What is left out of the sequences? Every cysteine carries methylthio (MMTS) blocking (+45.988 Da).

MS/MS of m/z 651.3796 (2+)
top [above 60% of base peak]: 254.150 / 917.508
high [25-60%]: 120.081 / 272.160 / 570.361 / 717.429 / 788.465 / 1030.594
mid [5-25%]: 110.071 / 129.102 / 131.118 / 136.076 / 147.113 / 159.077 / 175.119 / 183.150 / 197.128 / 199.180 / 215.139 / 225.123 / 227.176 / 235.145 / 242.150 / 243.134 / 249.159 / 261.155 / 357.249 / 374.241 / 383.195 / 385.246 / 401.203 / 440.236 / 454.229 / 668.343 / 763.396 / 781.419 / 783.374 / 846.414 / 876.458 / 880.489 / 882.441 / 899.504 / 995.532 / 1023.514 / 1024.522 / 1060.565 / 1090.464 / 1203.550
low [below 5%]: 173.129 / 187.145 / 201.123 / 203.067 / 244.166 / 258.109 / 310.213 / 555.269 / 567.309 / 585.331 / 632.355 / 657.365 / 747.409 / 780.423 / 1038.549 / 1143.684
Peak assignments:
m/z 147.113: y1 +K
m/z 261.155: y3 +GG
m/z 374.241: y4 +L
m/z 570.361: y6 +PV
m/z 717.429: y7 +F
m/z 788.465: y8 +A
m/z 917.508: y9 +E
m/z 1030.594: y10 +I
m/z 1143.684: y11 +L
m/z 159.077: b2 +GT
m/z 272.160: b3 +L
m/z 385.246: b4 +I
m/z 585.331: b6 +EA
m/z 129.102: y1-H2O
m/z 899.504: y9-H2O
m/z 254.150: b3-H2O
m/z 567.309: b6-H2O
m/z 244.166: a3
m/z 357.249: a4
m/z 187.145: int TL-CO
m/z 197.128: int PV
m/z 199.180: int LI-CO
m/z 215.139: int TL
m/z 225.123: int IE-H2O
m/z 227.176: int LI
m/z 243.134: int IE
m/z 310.213: int PVL
m/z 120.081: Imm-F
Peptide candidates:
#1 GTLIEAFPVLGGK (0.99)
Modified residues: none; Monoisotopic mass: 1300.7391 Da; Precursor error: +4.3 ppm; Bonds covered: 9 of 12; From protein: Tripeptidyl-peptidase 2 (Tpp2, Q64560); Protein positions: 716-728; Observed mass: 1300.745 Da

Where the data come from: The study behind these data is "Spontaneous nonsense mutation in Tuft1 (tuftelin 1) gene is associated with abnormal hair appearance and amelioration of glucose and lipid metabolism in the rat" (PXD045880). Organism: Rattus norvegicus. Sample details: strain: BXH6 recombinant inbred; material: liver; genotype: Tuft1 nonsense mutant. The digesting enzyme was trypsin. The instrument was Orbitrap Exploris 480, and the fragmentation method was HCD.